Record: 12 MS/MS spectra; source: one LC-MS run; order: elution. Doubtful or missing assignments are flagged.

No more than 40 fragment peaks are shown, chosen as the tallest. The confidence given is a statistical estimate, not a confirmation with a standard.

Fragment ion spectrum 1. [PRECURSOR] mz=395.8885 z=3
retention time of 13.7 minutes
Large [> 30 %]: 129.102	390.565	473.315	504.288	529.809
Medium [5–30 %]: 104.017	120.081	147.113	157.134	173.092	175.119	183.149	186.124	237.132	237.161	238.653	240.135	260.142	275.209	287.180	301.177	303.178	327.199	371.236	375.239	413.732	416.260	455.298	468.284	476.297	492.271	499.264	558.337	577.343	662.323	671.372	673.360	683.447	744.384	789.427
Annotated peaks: y1-H2O 129.102 | y1 147.113 | a2 173.092 | y8 744.384
Candidate: AEKLGPGDALSK (prob. 60%)

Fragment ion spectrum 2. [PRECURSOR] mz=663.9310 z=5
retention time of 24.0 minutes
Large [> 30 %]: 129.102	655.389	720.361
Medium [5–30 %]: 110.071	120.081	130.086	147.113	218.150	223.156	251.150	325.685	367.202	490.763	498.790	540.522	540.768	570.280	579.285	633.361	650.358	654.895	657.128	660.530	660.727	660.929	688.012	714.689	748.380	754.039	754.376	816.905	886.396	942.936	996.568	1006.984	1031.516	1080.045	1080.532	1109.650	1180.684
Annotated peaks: imm(H) 110.071 | imm(F) 120.081 | y1-H2O 129.102 | y1-NH3 130.086 | y1 147.113 | a2 223.156 | b2 251.150 | b6++ 325.685 | b7-H2O++ 367.202 | b11-H2O++ 570.280 | b11++ 579.285 | y10++ 633.361 | b6 650.358 | parent-NH3^5 660.530 | parent-NH3^5 iso1 660.727 | parent-NH3^5 iso2 660.929 | y17+++ 688.012 | y18+++ 720.361 | y12++ 748.380 | y19+++ 754.039 | y19+++ iso1 754.376 | y13++ 816.905 | y17++ 1031.516 | y18++ 1080.045
Candidate: HLGKVDTSSMTPPANFHDDYANRPEFLKK (prob. 90%)
Mods: none; Theoretical neutral mass: 3314.6142 Da; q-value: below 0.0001

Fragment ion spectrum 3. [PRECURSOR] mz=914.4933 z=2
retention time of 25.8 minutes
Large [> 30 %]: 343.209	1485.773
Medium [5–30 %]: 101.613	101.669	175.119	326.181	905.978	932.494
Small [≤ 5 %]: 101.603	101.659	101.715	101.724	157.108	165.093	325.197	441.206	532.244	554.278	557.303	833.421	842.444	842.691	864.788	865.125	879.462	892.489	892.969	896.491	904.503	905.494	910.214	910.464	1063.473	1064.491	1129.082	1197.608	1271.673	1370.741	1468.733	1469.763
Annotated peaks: y1-H2O 157.108 | y1 175.119 | y3-H2O 325.197 | y3-NH3 326.181 | y3 343.209 | y4-NH3 441.206 | int PLEVD 554.278 | y5 557.303 | b8 833.421 | y8-NH3 879.462 | y8 896.491 | a9 904.503 | parent-NH3++ 905.978 | b9 932.494 | b12 1271.673 | b13 1370.741 | b14-NH3 1468.733 | b14 1485.773
Candidate: RVGGATYQVPLEVDPAR (prob. 90%)
Mods: none; Theoretical neutral mass: 1826.9639 Da; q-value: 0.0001

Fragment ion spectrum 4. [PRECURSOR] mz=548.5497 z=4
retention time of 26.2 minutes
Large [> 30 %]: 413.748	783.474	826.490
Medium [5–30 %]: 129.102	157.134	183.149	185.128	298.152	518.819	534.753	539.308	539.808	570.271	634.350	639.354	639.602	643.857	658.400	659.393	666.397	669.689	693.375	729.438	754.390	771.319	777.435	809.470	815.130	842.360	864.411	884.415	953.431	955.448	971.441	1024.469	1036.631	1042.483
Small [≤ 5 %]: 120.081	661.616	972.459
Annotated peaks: y1-H2O 129.102 | a2 157.134 | b2 185.128 | y7++ 413.748 | y9++ 518.819 | b6-H2O 570.271 | y5 658.400 | y18+++ 669.689 | y19+++ 693.375 | y6 729.438 | y7-NH3 809.470 | y7 826.490 | b9 955.448 | y9 1036.631
Candidate: LAGNTMHMVLSPLPAQQRVK (prob. 90%)
Mods: none; Theoretical neutral mass: 2190.1765 Da; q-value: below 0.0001

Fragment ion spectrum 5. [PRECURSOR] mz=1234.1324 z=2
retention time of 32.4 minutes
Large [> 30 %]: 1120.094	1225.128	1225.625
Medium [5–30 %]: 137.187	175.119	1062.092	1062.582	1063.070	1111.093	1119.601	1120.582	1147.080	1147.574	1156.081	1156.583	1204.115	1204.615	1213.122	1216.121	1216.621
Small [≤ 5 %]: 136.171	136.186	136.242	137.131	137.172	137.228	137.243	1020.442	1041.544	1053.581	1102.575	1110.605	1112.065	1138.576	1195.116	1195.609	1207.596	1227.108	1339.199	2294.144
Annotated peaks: y1 175.119 | b8 1020.442 | y16-NH3++ 1053.581 | y16++ 1062.092 | y17-H2O++ 1110.605 | y17-NH3++ 1111.093 | y17++ 1119.601 | y17++ iso1 1120.094 | b18-NH3++ 1138.576 | b18++ 1147.080 | b18++ iso1 1147.574 | parent-H2O++ 1225.128 | parent-NH3++ 1225.625
Candidate: NDDRLYNEQEFVKIMQLRR (prob. 60%)

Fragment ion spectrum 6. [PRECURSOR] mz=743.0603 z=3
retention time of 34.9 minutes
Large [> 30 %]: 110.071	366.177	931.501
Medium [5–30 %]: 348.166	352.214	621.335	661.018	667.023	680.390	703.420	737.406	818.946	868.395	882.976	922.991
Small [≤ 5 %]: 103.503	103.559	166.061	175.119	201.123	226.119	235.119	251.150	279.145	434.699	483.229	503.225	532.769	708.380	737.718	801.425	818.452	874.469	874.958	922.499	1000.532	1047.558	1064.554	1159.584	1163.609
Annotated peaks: imm(H) 110.071 | y1 175.119 | a2 201.123 | int PQ 226.119 | int HP 235.119 | int IH 251.150 | b3-H2O 348.166 | y6++ 352.214 | b3 366.177 | b7++ 434.699 | b8++ 483.229 | int PQYN 503.225 | b9++ 532.769 | y16+++ 621.335 | y17+++ 667.023 | y12++ 680.390 | y6 703.420 | y13++ 737.406 | y7-NH3 801.425 | y7 818.452 | y14++ 818.946 | b7 868.395 | y15-NH3++ 874.469 | y15++ 882.976 | y16-H2O++ 922.499 | y16-NH3++ 922.991 | y16++ 931.501 | y9-NH3 1047.558
Candidate: DIHPQYNPVVFVDITTGRR (prob. 99%)
Mods: none; Theoretical neutral mass: 2226.1546 Da; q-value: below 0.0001

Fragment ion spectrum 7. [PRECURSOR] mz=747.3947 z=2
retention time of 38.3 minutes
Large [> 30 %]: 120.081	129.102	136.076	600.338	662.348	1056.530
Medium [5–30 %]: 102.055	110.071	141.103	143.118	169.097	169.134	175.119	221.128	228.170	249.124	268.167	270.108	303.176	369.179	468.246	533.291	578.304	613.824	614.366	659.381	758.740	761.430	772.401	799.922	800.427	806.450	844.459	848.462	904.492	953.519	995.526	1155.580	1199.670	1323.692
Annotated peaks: imm(F) 120.081 | a2 143.118 | y1 175.119 | b3 268.167 | y3 303.176 | y10++ 578.304 | y11++ 613.824 | y6 659.381 | y12++ 662.348 | y7 806.450 | y8 953.519 | y9 1056.530 | y10 1155.580 | y12 1323.692
Candidate: GIPAVCFFIKDGAR (prob. 90%)
Mods: none; Theoretical neutral mass: 1492.7861 Da; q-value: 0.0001
Another precursor seems to contribute: YGVKGLYNGEYFSFSPAALR (3+), giving y6 614.366 | y7 761.430 | y8 848.462 | y9 995.526

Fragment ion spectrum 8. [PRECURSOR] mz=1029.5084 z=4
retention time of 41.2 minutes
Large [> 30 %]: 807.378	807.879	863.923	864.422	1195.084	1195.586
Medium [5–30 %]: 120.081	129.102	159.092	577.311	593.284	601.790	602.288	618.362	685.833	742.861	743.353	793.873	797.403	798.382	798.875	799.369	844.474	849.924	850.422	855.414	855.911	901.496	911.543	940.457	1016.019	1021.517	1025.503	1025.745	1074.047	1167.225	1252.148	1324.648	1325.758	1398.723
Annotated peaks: imm(F) 120.081 | y1-H2O 129.102 | imm(W) 159.092 | b4 577.311 | b9-NH3++ 593.284 | b9++ 601.790 | b9++ iso1 602.288 | y5 618.362 | b11++ 685.833 | b12++ 742.861 | b6-H2O 797.403 | b6-NH3 798.382 | b13-NH3++ 798.875 | b13++ 807.378 | b13++ iso1 807.879 | b14-NH3++ 855.414 | b14-NH3++ iso1 855.911 | b14++ 863.923 | b14++ iso1 864.422 | y8 911.543 | y19++ 1195.084
Candidate: RYEKHTWNSPANEIPFDNEEFWWARPPVPFQVK (prob. 90%)
Mods: none; Theoretical neutral mass: 4113.9915 Da; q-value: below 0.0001

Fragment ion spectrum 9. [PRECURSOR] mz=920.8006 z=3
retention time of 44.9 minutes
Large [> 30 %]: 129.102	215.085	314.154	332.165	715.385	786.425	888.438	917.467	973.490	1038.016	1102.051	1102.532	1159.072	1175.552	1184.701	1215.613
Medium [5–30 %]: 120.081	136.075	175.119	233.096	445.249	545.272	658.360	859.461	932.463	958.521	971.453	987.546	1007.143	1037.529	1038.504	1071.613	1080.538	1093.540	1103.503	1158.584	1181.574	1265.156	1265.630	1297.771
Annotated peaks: imm(Y) 136.075 | y1 175.119 | b2-H2O 215.085 | b2 233.096 | b3-H2O 314.154 | b3 332.165 | b4 445.249 | y6 658.360 | y7 715.385 | y8 786.425 | y9 917.467 | y10 1080.538 | y21++ 1158.584 | y11 1181.574
Candidate: MTVLLEEAVNSYTKTYMAGNQALGR (prob. 90%)
Mods: none; Theoretical neutral mass: 2759.3622 Da; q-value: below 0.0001

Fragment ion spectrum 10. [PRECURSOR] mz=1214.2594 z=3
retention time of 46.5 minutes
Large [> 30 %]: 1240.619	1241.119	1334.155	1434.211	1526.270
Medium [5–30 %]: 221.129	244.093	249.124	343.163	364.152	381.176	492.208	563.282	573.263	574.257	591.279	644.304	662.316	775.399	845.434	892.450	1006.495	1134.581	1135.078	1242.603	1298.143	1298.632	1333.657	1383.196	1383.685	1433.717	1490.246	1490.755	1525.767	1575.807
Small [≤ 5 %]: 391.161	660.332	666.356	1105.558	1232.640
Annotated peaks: a2 221.129 | b2 249.124 | int DQV 343.163 | b3 364.152 | int FDQ 391.161 | b4 492.208 | a5 563.282 | b5-H2O 573.263 | b5-NH3 574.257 | b5 591.279 | b6-H2O 644.304 | b6 662.316 | y5 666.356 | b7 775.399 | y7 892.450 | y8 1006.495 | y9 1105.558 | y19++ 1134.581 | y19++ iso1 1135.078 | y21++ 1240.619 | y21++ iso1 1241.119 | y22++ 1298.143 | y11 1333.657 | y24++ 1383.196 | y25++ 1433.717 | y26++ 1490.246 | y27++ 1525.767
Candidate: TFDQVAITVADPDTIRSWSFGEVVNPETINYR (prob. 90%)
Mods: none; Theoretical neutral mass: 3639.7845 Da; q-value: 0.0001

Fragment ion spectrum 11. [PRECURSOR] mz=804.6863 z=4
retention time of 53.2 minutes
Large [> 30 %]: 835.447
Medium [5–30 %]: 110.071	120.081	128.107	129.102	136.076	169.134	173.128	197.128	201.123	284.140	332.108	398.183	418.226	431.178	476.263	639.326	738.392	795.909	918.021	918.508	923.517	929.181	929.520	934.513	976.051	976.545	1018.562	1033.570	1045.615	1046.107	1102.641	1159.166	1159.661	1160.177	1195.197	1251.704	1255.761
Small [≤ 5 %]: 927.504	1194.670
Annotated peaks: imm(F) 120.081 | imm(Y) 136.076 | int VP-CO 169.134 | a2 173.128 | int VP 197.128 | b2 201.123 | int PW 284.140 | int TDD 332.108 | int PWN 398.183 | y7++ 418.226 | b4 431.178 | y4 476.263 | y5 639.326 | y6 738.392 | y7 835.447 | y16++ 918.021 | y25+++ 929.181 | y25+++ iso1 929.520 | y8 934.513 | y21++ 1159.166 | y21++ iso1 1159.661 | y23++ 1251.704
Candidate: VTDDPWNANIAAIIRMTKATVVPVYFPGR (prob. 90%)
Mods: none; Theoretical neutral mass: 3214.6961 Da; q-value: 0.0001

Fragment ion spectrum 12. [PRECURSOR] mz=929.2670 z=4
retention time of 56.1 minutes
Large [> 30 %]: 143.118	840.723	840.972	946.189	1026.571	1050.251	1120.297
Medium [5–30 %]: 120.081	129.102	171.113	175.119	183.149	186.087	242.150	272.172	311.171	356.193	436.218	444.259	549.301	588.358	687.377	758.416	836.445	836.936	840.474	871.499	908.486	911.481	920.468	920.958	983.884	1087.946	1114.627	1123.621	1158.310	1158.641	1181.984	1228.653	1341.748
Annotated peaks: a2 143.118 | b2 171.113 | y1 175.119 | int AN 186.087 | b3 242.150 | b4 356.193 | b5-NH3 436.218 | y8++ 444.259 | b6-NH3 549.301 | y5 588.358 | y13++ 687.377 | y25+++ 908.486 | y26+++ 946.189 | y27+++ 983.884 | y28+++ 1026.571 | y29+++ 1050.251 | y30+++ 1087.946 | y31+++ 1120.297 | y32+++ 1158.310 | y32+++ iso1 1158.641 | y33+++ 1181.984
Candidate: GIANPIAQILSLSMLLRYSLGEKTAADAIDSAVRR (prob. 90%)
Mods: none; Theoretical neutral mass: 3713.0298 Da; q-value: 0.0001

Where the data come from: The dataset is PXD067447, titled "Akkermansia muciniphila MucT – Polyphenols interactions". Species sampled: Akkermansia muciniphila ATCC BAA-835. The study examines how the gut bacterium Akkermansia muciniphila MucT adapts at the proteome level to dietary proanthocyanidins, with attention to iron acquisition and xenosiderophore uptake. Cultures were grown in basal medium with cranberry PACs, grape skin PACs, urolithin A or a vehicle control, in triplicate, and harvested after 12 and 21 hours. The sample: strain: MucT (ATCC BAA-835); material: cells; medium: basal medium; treatment: vehicle control; time: 12 h. Digestion enzyme: trypsin. Instrument: Orbitrap Exploris 480 (fragmentation by HCD).